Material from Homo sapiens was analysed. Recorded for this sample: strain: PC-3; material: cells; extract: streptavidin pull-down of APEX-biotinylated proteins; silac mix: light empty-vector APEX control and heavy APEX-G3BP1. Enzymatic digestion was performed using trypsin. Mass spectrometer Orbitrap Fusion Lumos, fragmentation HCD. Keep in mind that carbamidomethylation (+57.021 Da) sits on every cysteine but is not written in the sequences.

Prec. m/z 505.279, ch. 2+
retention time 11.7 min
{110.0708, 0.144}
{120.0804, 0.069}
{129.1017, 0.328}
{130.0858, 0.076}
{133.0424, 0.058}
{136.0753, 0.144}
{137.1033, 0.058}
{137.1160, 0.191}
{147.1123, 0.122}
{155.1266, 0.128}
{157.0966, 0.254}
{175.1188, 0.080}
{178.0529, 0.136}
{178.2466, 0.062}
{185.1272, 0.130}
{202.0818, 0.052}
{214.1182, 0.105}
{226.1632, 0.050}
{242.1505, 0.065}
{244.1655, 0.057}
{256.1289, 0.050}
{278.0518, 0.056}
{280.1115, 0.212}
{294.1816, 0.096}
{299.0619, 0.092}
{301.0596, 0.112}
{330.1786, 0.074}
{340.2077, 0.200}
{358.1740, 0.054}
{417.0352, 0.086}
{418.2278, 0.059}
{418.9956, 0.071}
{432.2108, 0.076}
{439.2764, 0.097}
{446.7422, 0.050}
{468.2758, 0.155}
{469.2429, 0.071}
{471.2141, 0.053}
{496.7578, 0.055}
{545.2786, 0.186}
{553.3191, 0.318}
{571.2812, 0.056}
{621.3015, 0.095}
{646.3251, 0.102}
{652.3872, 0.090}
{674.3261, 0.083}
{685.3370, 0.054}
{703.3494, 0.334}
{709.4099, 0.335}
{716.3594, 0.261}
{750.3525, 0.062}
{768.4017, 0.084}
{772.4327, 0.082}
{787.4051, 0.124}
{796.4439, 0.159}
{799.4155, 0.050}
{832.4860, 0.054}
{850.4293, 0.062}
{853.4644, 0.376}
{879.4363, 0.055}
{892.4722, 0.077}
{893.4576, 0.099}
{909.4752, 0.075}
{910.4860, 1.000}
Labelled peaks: 155.1266 (y1 +K(+8)), 226.1632 (y2 +A), 340.2077 (y3 +N), 439.2764 (y4 +V), 553.3191 (y5 +N), 652.3872 (y6 +V), 709.4099 (y7 +G), 796.4439 (y8 +S), 853.4644 (y9 +G), 910.4860 (y10 +G), 157.0966 (b2 +VG), 214.1182 (b3 +G), 358.1740 (b5 +SG), 571.2812 (b7 +VN), 137.1160 (y1-H2O), 418.2278 (y9-H2O++), 892.4722 (y10-H2O), 893.4576 (y10-NH3), 446.7422 (y10-H2O++), 129.1017 (a2), 330.1786 (a5), 202.0818 (GGS internal)
Peptide call: VGGSGVNVNAK(+8)
Confidence in the match: 99%
Formula: C35[13C]6H72N12[15N]2O15
Theoretical neutral mass: 1008.5444 Da
Share of listed intensity explained: 50%
Cleavages seen: 10 of 10
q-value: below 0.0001
Protein: Neuroblast differentiation-associated protein AHNAK (AHNAK, Q09666)
Protein's organism: Homo sapiens
Precursor neutral mass: 1008.543 Da
Residues whose order the peaks leave open: none